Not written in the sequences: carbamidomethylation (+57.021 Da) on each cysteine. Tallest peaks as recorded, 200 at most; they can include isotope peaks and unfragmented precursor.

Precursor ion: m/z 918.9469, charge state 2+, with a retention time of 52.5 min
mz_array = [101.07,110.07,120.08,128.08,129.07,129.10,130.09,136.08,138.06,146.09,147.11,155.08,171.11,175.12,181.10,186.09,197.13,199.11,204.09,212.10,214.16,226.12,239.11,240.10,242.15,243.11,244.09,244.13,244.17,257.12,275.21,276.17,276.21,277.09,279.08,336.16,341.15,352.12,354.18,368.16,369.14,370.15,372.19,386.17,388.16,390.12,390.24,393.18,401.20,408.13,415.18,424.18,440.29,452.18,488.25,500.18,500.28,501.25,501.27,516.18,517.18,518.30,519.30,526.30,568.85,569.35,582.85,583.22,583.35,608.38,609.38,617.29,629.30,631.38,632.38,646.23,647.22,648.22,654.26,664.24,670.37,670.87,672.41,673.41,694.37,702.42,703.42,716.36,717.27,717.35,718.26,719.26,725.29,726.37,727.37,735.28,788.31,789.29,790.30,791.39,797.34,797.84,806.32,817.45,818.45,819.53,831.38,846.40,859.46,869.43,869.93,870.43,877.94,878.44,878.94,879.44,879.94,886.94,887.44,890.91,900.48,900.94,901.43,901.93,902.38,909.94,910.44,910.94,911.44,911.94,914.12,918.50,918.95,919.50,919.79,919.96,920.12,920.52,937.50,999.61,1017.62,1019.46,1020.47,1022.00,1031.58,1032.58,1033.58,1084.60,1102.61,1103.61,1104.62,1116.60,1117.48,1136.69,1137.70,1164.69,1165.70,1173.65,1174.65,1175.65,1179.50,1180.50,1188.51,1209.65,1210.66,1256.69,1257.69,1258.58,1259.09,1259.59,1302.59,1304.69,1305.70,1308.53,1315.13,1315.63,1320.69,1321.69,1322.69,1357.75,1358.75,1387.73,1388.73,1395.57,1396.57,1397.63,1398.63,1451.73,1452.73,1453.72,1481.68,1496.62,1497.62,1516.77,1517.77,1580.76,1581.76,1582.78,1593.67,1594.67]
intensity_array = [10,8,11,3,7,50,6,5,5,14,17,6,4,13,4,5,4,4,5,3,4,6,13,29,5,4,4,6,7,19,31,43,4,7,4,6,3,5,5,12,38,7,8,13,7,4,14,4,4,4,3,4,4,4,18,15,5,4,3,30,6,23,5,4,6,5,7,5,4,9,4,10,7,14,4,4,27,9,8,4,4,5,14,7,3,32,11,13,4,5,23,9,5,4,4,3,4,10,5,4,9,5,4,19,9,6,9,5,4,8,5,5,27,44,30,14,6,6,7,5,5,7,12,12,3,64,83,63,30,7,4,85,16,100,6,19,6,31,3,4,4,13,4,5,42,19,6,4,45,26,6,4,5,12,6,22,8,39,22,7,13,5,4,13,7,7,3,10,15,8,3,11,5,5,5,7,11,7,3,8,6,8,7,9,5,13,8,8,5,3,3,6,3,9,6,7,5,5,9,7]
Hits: {"QQEMM[+15.9949]AALTDAIQDKK": "70%", "QQEM[+15.9949]MAALTDAIQDKK": "30%"}
Source protein: Stalled ribosome sensor GCN1 (GCN1, Q92616) | Measured neutral mass: 1835.879 Da
Fragment assignments for the leading candidate:
a1 101.07
y1-18 129.10
y1-17 130.09
y1 147.11
internal-IQ-28 214.16
b2-18 239.11
b2-17 240.10
internal-IQ 242.15
internal-QD 244.09
internal-DK 244.13
b2 257.12
y2 275.21
y2 M+1 276.21
internal-MM[+15.9949] 279.08
b3-18 368.16
b3-17 369.14
b3-17 M+1 370.15
internal-QDK 372.19
b3 386.17
internal-EMM[+15.9949]-18 390.12
y3 390.24
internal-ALTD 401.20
internal-EMM[+15.9949] 408.13
b4-17 500.18
y4-18 500.28
y4-17 501.27
y4 518.30
y4 M+1 519.30
y5 631.38
y5 M+1 632.38
b5-18 646.23
b5-17 647.22
b5-17 M+1 648.22
b5 664.24
y13-64^2 694.37
y6 702.42
y6 M+1 703.42
b6-18 717.27
b6-17 718.26
b6-17 M+1 719.26
y13^2 726.37
b6 735.28
b7-18 788.31
b7-17 789.29
b7-17 M+1 790.30
b7 806.32
y7 817.45
y7 M+1 818.45
y15-17^2 846.40
y8-18 900.48
b8-17 902.38
prec-18^2 909.94
prec-17^2 910.44
prec-17^2 M+1 910.94
prec-17^2 M+2 911.44
prec-17^2 M+3 911.94
prec^2 918.95
y9 1031.58
y9 M+1 1032.58
y9 M+2 1033.58
y10-18 1084.60
y10 1102.61
y10 M+1 1103.61
y10 M+2 1104.62
b10-18 1117.48
y11 1173.65
y11 M+1 1174.65
y11 M+2 1175.65
b11-18 1188.51
y12-64 1256.69
y12-64 M+1 1257.69
y12 1320.69
y12 M+1 1321.69
y12 M+2 1322.69
y13-64 1387.73
y13-64 M+1 1388.73
y13 1451.73
y13 M+1 1452.73
y14-64 1516.77
y14-64 M+1 1517.77
y14 1580.76
y14 M+1 1581.76
y14 M+2 1582.78

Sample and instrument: Organism(s): Homo sapiens. The sample: material: bladder tissue; method: LC-MS/MS, Q Exactive HF. The digestion used trypsin. The experiment used HCD for fragmentation.